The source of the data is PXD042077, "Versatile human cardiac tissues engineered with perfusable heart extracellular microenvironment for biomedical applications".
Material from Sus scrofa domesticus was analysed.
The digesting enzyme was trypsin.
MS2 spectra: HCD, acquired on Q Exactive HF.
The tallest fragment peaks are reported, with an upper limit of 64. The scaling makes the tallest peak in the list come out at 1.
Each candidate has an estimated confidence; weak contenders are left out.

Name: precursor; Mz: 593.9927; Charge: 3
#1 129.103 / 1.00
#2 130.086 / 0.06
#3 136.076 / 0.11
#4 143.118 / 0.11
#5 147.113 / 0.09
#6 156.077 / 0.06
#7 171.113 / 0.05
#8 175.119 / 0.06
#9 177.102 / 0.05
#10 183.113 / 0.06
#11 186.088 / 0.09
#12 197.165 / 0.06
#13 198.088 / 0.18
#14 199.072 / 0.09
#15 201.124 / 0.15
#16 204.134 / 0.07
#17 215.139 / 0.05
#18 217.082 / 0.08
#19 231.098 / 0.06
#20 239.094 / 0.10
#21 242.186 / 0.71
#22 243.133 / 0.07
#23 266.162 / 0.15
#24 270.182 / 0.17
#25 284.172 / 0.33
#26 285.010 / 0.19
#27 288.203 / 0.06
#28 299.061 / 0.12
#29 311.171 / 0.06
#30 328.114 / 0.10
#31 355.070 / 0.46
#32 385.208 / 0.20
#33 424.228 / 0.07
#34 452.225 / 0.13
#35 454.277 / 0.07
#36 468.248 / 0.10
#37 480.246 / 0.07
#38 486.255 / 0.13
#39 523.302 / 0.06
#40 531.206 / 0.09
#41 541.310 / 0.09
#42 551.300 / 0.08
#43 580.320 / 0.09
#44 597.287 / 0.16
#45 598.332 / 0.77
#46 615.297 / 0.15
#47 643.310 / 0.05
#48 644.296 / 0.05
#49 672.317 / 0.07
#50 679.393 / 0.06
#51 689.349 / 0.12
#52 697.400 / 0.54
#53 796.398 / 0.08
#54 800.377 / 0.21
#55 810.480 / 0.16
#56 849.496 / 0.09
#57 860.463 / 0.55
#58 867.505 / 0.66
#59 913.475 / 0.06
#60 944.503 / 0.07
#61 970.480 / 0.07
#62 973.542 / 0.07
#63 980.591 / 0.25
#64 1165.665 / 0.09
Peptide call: [Carbamidomethyl]-VLDTEGQLGLVGSGLHK
Confidence: 0.75
Runners-up: something unlisted (0.25)
Measured neutral mass: 1778.956 Da
Identified fragments: 129.103 is a1, 130.086 is y1-NH3, 143.118 is internal LG-CO, 147.113 is y1, 171.113 is internal LG, 186.088 is internal GQ, 199.072 is internal DT-H2O, 217.082 is internal DT, 231.098 is internal TE, 242.186 is a2, 266.162 is y2-H2O, 270.182 is b2, 284.172 is y2, 385.208 is b3, 454.277 is y4, 468.248 is b4-H2O, 486.255 is b4, 523.302 is y5-H2O, 541.310 is y5, 580.320 is y6-H2O, 597.287 is b5-H2O, 598.332 is y6, 615.297 is b5, 672.317 is b6, 679.393 is y7-H2O, 697.400 is y7, 800.377 is b7, 810.480 is y8, 849.496 is y9-H2O, 867.505 is y9, 913.475 is b8, 970.480 is b9, 980.591 is y10, 1165.665 is y12